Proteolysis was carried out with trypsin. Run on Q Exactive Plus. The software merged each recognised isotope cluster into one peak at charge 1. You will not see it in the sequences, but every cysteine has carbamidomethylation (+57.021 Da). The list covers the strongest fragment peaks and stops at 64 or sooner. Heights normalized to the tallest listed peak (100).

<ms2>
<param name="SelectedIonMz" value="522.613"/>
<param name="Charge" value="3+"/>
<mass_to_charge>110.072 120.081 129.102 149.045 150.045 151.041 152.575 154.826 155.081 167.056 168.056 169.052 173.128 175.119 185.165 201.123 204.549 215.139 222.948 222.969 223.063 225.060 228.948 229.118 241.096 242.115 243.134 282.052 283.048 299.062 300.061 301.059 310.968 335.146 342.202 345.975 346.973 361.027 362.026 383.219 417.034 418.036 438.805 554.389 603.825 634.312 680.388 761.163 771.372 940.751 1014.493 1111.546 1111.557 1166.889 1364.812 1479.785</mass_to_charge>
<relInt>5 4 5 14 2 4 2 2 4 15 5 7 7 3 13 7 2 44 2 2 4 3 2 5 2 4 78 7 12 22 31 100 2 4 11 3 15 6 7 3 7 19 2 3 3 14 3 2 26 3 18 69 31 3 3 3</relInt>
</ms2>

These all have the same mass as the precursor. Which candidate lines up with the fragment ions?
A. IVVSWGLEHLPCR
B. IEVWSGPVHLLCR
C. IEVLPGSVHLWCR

IEVLPGSVHLWCR, candidate C. Matched b and y ions: 2 for A, 4 for B and 8 for C.

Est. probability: 99%
Fragment matches: y1 175.119; y2 335.146; y4 634.312; y5 771.372; y8 1014.493; y9 1111.546; b2 243.134; b3 342.202; a2 215.139; internal PG 155.081; internal EV-CO 201.123; internal EV 229.118; internal PGS 242.115; Imm-H 110.072